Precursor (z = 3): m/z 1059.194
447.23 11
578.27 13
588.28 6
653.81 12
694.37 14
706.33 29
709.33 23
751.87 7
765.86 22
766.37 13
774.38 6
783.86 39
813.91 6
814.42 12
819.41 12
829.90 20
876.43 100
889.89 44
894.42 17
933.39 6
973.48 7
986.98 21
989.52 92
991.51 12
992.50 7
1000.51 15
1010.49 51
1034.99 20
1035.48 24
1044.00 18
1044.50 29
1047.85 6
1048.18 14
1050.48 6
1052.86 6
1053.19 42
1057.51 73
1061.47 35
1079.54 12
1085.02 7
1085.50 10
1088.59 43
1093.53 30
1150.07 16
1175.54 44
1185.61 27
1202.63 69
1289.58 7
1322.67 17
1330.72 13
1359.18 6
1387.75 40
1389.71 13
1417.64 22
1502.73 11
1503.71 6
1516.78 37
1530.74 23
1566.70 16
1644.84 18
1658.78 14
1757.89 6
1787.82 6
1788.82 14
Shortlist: {"SKENPRNFSDNQLQEGKNVIGLQMGTNR isolated at M+1": "90%"}
Modifications: none
Chemical formula: C131H216N44O46S
Monoisotopic mass: 3173.5636 Da
Explained intensity: 71%
Cleavages seen: 16 of 27
Species: Homo sapiens
Order not shown by the fragments: S1-F8, S9-D10, G25-R28
Matched peaks: [(876.43, "y8"), (989.52, "y9"), (1202.63, "y11"), (1175.54, "b10"), (1088.59, "y10"), (1053.19, "parent-NH3+++"), (1387.75, "y13"), (1516.78, "y14"), (1093.53, "b19++"), (706.33, "y6"), (1044.50, "b18++ M+1"), (1185.61, "y11-NH3"), (1035.48, "b18-NH3++"), (709.33, "b12++"), (1530.74, "b13"), (1417.64, "b12"), (765.86, "b13++"), (986.98, "b17++"), (1034.99, "b18-H2O++"), (829.90, "b14++"), (1044.00, "b18++"), (1644.84, "y15"), (894.42, "b15++"), (1150.07, "b20++"), (1000.51, "y18++"), (1658.78, "b14"), (1788.82, "b15 M+1"), (694.37, "y13++"), (578.27, "y5"), (1330.72, "y12"), (814.42, "y15-NH3++"), (819.41, "y7"), (991.51, "y18-H2O++"), (447.23, "y4"), (1502.73, "a13"), (1085.02, "b19-NH3++"), (1289.58, "b11"), (973.48, "b8"), (1787.82, "b15"), (813.91, "y15-H2O++"), (588.28, "b10++"), (1052.86, "parent-H2O+++")]

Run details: The sample was taken from Homo sapiens. Recorded for this sample: clinical group: rheumatoid arthritis; material: CD14+ monocytes; method: LC-MS/MS Q Exactive. The digesting enzyme was trypsin. Peptides were fragmented with HCD.